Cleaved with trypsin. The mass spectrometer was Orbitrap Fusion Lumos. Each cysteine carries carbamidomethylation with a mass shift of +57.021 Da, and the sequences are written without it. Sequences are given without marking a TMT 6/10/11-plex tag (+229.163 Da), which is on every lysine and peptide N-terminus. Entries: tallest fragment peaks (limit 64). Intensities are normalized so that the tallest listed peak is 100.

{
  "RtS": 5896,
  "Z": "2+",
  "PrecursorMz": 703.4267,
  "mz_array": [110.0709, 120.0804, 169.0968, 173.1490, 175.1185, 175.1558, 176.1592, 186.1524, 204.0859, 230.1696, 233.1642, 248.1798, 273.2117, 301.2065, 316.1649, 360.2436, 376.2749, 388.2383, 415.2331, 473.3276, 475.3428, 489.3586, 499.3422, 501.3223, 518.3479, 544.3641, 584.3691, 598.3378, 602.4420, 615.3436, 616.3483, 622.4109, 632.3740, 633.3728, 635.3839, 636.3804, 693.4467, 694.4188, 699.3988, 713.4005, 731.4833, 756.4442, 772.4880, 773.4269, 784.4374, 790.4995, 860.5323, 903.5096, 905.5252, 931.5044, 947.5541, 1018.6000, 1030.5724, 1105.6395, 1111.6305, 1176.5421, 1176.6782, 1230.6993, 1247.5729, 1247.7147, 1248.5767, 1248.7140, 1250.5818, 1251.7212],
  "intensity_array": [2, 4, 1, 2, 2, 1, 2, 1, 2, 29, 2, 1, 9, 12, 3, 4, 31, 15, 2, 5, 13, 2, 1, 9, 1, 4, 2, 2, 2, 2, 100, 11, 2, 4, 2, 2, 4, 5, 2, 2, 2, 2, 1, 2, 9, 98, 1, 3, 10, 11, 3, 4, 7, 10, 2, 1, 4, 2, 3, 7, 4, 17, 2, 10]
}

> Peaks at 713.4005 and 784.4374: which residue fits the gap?
The distance between the peaks is 71.0369, which fits the residue mass of alanine (A), 71.0371.

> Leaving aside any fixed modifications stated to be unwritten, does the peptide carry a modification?
No, there is none to report.

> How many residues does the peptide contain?
Length: 9 residues.

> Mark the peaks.
376.2749 y_1 | 475.3428 y_2 | 622.4109 y_3 | 693.4467 y_4 | 790.4995 y_5 | 905.5252 y_6 | 1105.6395 y_8 | 301.2065 b_1 | 388.2383 b_2 | 501.3223 b_3 | 616.3483 b_4 | 713.4005 b_5 | 784.4374 b_6 | 931.5044 b_7 | 1030.5724 b_8 | 598.3378 b_4-18 | 273.2117 a_1 | 360.2436 a_2 | 473.3276 a_3 | 756.4442 a_6 | 903.5096 a_7 | 694.4188 p-18^2+ | 169.0968 int(PA) | 316.1649 int(PAF) | 415.2331 int(PAFV) | 120.0804 immonium F | 230.1696 intact tag

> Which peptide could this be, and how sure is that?
ASLDPAFVK 0.99

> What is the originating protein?
Sulfurtransferase (A0ABI7XSB2), residues 462 to 470; number of other genes with the same peptide: 3.

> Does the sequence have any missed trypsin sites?
None present.

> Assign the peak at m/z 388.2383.
The peak at m/z 388.2383 comes from b_2, that is, the first 2 residues (AS), charge 1+.

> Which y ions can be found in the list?
y1, y2, y3, y4, y5, y6 and y8.